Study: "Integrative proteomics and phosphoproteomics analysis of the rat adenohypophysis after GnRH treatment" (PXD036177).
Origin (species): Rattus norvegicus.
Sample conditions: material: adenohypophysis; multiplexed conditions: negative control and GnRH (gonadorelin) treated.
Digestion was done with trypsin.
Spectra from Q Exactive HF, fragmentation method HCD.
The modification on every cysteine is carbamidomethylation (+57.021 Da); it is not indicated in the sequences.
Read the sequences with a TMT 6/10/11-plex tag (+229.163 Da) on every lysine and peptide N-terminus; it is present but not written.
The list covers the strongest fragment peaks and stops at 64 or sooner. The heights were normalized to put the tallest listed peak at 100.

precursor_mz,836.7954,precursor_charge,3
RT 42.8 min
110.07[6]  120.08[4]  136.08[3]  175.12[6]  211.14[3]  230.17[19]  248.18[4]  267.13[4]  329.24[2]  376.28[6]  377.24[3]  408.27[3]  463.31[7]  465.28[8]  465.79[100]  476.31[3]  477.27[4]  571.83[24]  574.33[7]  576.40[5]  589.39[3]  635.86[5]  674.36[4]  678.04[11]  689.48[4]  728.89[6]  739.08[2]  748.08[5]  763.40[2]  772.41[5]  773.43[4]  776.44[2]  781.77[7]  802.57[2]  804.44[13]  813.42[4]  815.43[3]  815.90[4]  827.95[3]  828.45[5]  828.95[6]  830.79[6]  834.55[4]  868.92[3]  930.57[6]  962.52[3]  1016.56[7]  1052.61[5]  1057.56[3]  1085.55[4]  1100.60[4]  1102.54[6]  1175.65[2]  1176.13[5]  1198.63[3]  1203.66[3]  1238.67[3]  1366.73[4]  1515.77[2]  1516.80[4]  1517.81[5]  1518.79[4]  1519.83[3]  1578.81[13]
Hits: {"VKEDPDQGESMKPLTF": "99%"}
PTMs: only the fixed ones
Formula: C103[13C]12H185N22[15N]3O34S
Calculated monoisotopic mass: 2507.3550 Da
Precursor error: +3.7 ppm
Backbone bonds with an ion: 9 of 15
Observed mass: 2507.364 Da
Residues the ladder does not order: K2-E3, P5-D6, G8-E9, M11-K12, P13-L14, T15-F16
What each peak is:
110.07[6][none]  120.08[4][imm F]  136.08[3][none]  175.12[6][none]  211.14[3][internal-PL]  230.17[19][tag ion]  248.18[4][none]  267.13[4][y2+]  329.24[2][b1+]  376.28[6][none]  377.24[3][none]  408.27[3][b3++]  463.31[7][none]  465.28[8][none]  465.79[100][b4++]  476.31[3][none]  477.27[4][y4+]  571.83[24][b6++]  574.33[7][none]  576.40[5][none]  589.39[3][none]  635.86[5][b7++]  674.36[4][none]  678.04[11][none]  689.48[4][none]  728.89[6][b9++]  739.08[2][none]  748.08[5][none]  763.40[2][b10-H2O++]  772.41[5][b10++]  773.43[4][none]  776.44[2][none]  781.77[7][none]  802.57[2][none]  804.44[13][none]  813.42[4][none]  815.43[3][none]  815.90[4][none]  827.95[3][none]  828.45[5][none]  828.95[6][none]  830.79[6][precursor-H2O+++]  834.55[4][none]  868.92[3][none]  930.57[6][b4+]  962.52[3][none]  1016.56[7][b12++]  1052.61[5][y7+]  1057.56[3][none]  1085.55[4][none]  1100.60[4][none]  1102.54[6][none]  1175.65[2][none]  1176.13[5][none]  1198.63[3][none]  1203.66[3][none]  1238.67[3][y9+]  1366.73[4][y10+]  1515.77[2][none]  1516.80[4][none]  1517.81[5][none]  1518.79[4][none]  1519.83[3][none]  1578.81[13][y12+]